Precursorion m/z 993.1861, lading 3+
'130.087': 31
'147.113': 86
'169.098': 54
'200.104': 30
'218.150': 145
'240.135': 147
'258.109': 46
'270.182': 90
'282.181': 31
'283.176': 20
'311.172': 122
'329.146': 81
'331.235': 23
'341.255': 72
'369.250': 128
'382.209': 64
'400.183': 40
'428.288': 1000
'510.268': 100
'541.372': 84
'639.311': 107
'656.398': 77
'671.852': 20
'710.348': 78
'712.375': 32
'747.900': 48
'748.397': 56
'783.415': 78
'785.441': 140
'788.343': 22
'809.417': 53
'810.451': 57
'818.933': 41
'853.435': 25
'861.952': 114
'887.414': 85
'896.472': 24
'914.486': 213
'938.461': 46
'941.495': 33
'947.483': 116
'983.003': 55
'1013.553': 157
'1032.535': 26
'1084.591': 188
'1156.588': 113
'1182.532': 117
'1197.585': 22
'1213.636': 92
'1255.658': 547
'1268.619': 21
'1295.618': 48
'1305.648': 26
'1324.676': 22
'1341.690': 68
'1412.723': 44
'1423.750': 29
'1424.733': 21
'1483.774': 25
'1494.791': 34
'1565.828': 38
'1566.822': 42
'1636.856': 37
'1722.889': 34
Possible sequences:
1. VGLVPMGGVMSGAVPAAAAQEAVEEDIPIAK	99%
Modified residues: none
Formula: C130H217N33O42S2
Cleavages seen: 21 of 30
Organism: Homo sapiens
Observed mass: 2976.536 Da
Assigned peaks: 130.087 y_1-NH3, 147.113 y_1, 169.098 PA internal, 200.104 AQ internal, 218.150 y_2, 240.135 PAA internal, 258.109 QE internal, 270.182 b_3, 282.181 PIA internal, 311.172 PAAA internal, 329.146 AQE internal, 331.235 y_3, 341.255 a_4, 369.250 b_4, 382.209 PAAAA internal, 400.183 AAQE internal, 428.288 y_4, 510.268 PAAAAQ internal, 541.372 y_5, 656.398 y_6, 785.441 y_7, 810.451 b_9, 853.435 y_17-NH3++, 861.952 y_17++, 896.472 y_8-H2O, 914.486 y_8, 941.495 b_10, 1013.553 y_9, 1084.591 y_10, 1156.588 b_13, 1213.636 y_11, 1255.658 b_14, 1324.676 y_12-NH3, 1341.690 y_12, 1412.723 y_13, 1423.750 b_16, 1483.774 y_14, 1494.791 b_17, 1565.828 b_18, 1566.822 b_18 13C, 1636.856 b_19, 1722.889 y_17

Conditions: Biological source: Homo sapiens. These are HCD spectra.